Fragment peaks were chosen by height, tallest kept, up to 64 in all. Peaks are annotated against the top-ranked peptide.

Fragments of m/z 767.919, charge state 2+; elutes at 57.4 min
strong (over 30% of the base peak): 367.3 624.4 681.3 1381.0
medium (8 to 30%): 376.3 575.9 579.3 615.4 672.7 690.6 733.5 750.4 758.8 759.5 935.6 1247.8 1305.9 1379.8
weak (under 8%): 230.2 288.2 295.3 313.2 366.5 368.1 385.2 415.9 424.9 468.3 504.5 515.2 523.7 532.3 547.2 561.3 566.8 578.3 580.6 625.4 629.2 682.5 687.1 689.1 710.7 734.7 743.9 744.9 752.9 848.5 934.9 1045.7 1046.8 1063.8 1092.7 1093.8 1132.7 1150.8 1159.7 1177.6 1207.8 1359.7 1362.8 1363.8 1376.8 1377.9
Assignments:
mz,ion
376.3,y1
733.5,y2
848.5,y3
935.6,y4
468.3,y4++
1063.8,y5
532.3,y5++
1150.8,y6
575.9,y6++
1247.8,y7
624.4,y7++
681.3,y8++
288.2,b2
1159.7,b8
1046.8,y5-NH3
615.4,y7-H2O++
672.7,y8-H2O++
367.3,b3-H2O
758.8,precursor-H2O++
ID: [Acetyl]-MNPSQSDK[TMT6plex]K[TMT6plex] (confidence 99%)
Modified residues: acetylation on the N-terminus, a TMT 6/10/11-plex tag on K8 and a TMT 6/10/11-plex tag on K9; Intensity explained: 64%; Bonds covered: 8 of 8; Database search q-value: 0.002; Source protein: Nascent polypeptide-associated complex subunit beta (PAPYR_10044, A0ABQ8U6W8); Position in protein: 1-9; Neutral mass: 1533.823 Da; Residues the ladder does not order: none

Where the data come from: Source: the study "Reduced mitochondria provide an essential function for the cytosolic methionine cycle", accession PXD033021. The origin of the sample is Paratrimastix pyriformis. Sample conditions: material: cells; tmt channels: differential centrifugation subcellular fractions (LOPIT). The protein sample was treated with trypsin for digestion. Instrument: Orbitrap Fusion, CID. Fragment masses are of low resolution, good to about 0.5 m/z.